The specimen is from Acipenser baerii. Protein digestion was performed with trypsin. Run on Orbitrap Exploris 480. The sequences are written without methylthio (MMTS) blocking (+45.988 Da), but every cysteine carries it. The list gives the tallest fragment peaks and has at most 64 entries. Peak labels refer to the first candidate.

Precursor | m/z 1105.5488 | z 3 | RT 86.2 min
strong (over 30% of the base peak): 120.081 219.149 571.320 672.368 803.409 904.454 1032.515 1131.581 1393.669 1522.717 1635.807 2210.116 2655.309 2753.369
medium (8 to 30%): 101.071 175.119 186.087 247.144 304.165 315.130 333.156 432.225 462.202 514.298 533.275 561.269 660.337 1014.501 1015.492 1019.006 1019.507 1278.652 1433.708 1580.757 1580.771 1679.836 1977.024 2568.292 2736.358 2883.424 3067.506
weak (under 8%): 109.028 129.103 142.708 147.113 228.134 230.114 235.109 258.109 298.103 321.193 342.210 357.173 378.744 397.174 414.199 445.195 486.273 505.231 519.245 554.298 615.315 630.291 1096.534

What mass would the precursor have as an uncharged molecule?
That works out to 3313.625 Da: (m/z − 1.00728) × 3.

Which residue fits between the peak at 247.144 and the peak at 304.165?
gap=57.021; residue=glycine (G); residue mass=57.021

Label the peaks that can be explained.
  101.071 Imm-Q
  120.081 Imm-F
  175.119 y_1
  186.087 int(GQ)
  219.149 a_2
  228.134 int(VQ)
  230.114 int(QT)
  235.109 int(SF)
  247.144 b_2
  258.109 int(QE)
  304.165 b_3
  315.130 int(GQE)
  333.156 int(FGQ)
  414.199 int(GQEV)
  432.225 b_4
  445.195 int(SEID)
  462.202 int(FGQE)
  505.231 int(IEDF)
  514.298 y_4
  533.275 a_5
  554.298 y_5-NH3
  561.269 b_5
  571.320 y_5
  660.337 b_6
  672.368 y_6
  803.409 y_7
  904.454 y_8
  1014.501 y_9-H2O
  1015.492 y_9-NH3
  1019.006 b_18²⁺
  1019.507 b_18²⁺ iso1
  1032.515 y_9
  1131.581 y_10
  1278.652 y_11
  1393.669 y_12
  1433.708 y_25-NH3²⁺
  1522.717 y_13
  1580.757 b_14
  1635.807 y_14
  1679.836 b_15
  1977.024 y_17
  2568.292 y_22
  2655.309 y_23
  2736.358 y_24-H2O
  2883.424 y_25

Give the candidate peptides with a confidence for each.
VFGQEVSFSEIDKNVIEDFVQTMTGPLER (0.99)

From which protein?
Vitellogenin (EOD39_12989, A0A662YPP2, Acipenser ruthenus), residues 729 to 757.

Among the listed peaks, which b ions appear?
b2, b3, b4, b5, b6, b14, b15 and b18.